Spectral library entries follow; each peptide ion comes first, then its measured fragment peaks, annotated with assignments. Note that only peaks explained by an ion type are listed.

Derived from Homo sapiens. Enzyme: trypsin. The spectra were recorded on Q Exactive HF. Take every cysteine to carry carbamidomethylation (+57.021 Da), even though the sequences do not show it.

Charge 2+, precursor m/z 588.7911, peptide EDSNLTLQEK
'129.1025': 51 (y_1-18);
'130.0864': 28 (y_1-17);
'147.1130': 46 (y_1);
'184.0724': 7 (internal SN-18);
'187.1443': 10 (internal LT-28);
'197.1288': 8 (internal LT-18);
'202.0826': 27 (internal SN);
'215.1392': 13 (internal LT);
'217.0823': 21 (a_2);
'227.0667': 35 (b_2-18);
'242.1505': 12 (internal LQ);
'245.0774': 25 (b_2);
'258.1088': 12 (internal QE);
'258.1453': 36 (y_2-18);
'276.1561': 36 (y_2);
'314.0987': 15 (b_3-18);
'371.1935': 11 (internal LQE);
'386.2043': 31 (y_3-18);
'387.1886': 38 (y_3-17);
'404.2150': 29 (y_3);
'428.1414': 20 (b_4-18);
'472.2444': 9 (internal TLQE);
'517.2996': 55 (y_4);
'541.2274': 15 (b_5-18);
'618.3470': 100 (y_5);
'731.4349': 38 (y_6);
'828.4490': 11 (y_7-17);
'845.4680': 24 (y_7);
'915.4847': 7 (y_8-17);
'932.5110': 28 (y_8);
'1047.5336': 10 (y_9)
ID confidence: 0.99

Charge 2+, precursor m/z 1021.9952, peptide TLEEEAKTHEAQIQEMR
'175.1192': 24 (y_1);
'187.1444': 36 (a_2);
'200.1391': 6 (internal AK);
'215.1393': 25 (b_2);
'241.0825': 7 (internal EE-18);
'259.0927': 13 (internal EE);
'306.1599': 27 (y_2);
'344.1822': 19 (b_3);
'370.1252': 6 (internal EEE-18);
'388.1357': 11 (internal EEE);
'435.2025': 9 (y_3);
'473.2248': 13 (b_4);
'563.2624': 18 (y_4);
'584.2560': 7 (b_5-18);
'602.2672': 13 (b_5);
'655.2929': 9 (b_6-18);
'673.3058': 13 (b_6);
'676.3462': 13 (y_5);
'685.8483': 13 (y_11^2+);
'721.3653': 20 (y_12^2+);
'785.8849': 11 (y_13^2+);
'786.3879': 13 (y_6-18);
'804.4039': 15 (y_6);
'841.4080': 6 (y_14-18^2+);
'841.9055': 7 (y_14-18^2+ iso1);
'850.4055': 16 (y_14^2+);
'875.4412': 43 (y_7);
'884.4361': 8 (b_8-18);
'902.4487': 26 (b_8);
'906.4246': 9 (y_15-17^2+);
'914.9330': 20 (y_15^2+);
'1004.4842': 49 (y_8);
'1012.9954': 27 (precursor-18^2+);
'1013.4913': 58 (precursor-17^2+);
'1039.5094': 9 (b_9);
'1141.5436': 79 (y_9);
'1168.5500': 11 (b_10);
'1224.5758': 8 (y_10-18);
'1225.5732': 9 (y_10-17);
'1239.5913': 6 (b_11);
'1242.5918': 100 (y_10);
'1367.6504': 8 (b_12);
'1370.6887': 35 (y_11);
'1441.7277': 25 (y_12);
'1480.7230': 6 (b_13);
'1570.7611': 9 (y_13);
'1571.7603': 11 (y_13 iso1)
ID confidence: 0.99

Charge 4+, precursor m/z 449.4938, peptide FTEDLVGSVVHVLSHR
'110.0719': 52 (immonium H);
'120.0813': 54 (immonium F);
'175.1197': 59 (y_1);
'249.1270': 25 (b_2);
'374.7156': 56 (y_6^2+);
'399.2109': 23 (y_3);
'424.2506': 36 (y_7^2+);
'493.1958': 49 (b_4);
'512.2966': 56 (y_4);
'536.8081': 18 (y_10-18^2+);
'545.8099': 100 (y_10^2+);
'611.3686': 81 (y_5);
'748.4259': 84 (y_6);
'847.4925': 36 (y_7)
ID confidence: 0.99

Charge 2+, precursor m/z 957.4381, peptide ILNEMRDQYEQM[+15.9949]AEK
'129.1022': 22 (y_1-18);
'130.0869': 7 (y_1-17);
'136.0761': 8 (immonium Y);
'147.1130': 18 (y_1);
'199.1809': 9 (a_2);
'227.1781': 5 (b_2);
'258.1462': 9 (y_2-18);
'276.1581': 7 (y_2);
'347.1941': 7 (y_3);
'430.2337': 7 (y_4-64);
'494.2285': 5 (y_4);
'622.2901': 4 (y_5);
'710.8372': 5 (b_11^2+);
'784.3511': 5 (b_12^2+);
'872.4352': 9 (b_7);
'925.4417': 100 (precursor-64^2+);
'948.4457': 13 (precursor-18^2+);
'1000.4929': 6 (b_8);
'1163.5614': 7 (b_9);
'1292.5837': 19 (b_10);
'1420.6530': 14 (b_11);
'1574.7379': 4 (b_13-64)
ID confidence: 0.99

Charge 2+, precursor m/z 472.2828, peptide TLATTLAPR
'112.0868': 5 (immonium R-17);
'158.0923': 6 (y_1-17);
'175.1193': 39 (y_1);
'187.1444': 100 (a_2);
'197.1285': 6 (b_2-18);
'215.1393': 40 (b_2);
'255.1454': 31 (y_2-17);
'272.1715': 11 (y_2);
'326.1798': 4 (y_3-17);
'343.2103': 7 (y_3);
'456.2949': 10 (y_4);
'557.3436': 13 (y_5);
'658.3898': 25 (y_6);
'711.4141': 8 (y_7-18);
'729.4265': 67 (y_7)
ID confidence: 0.99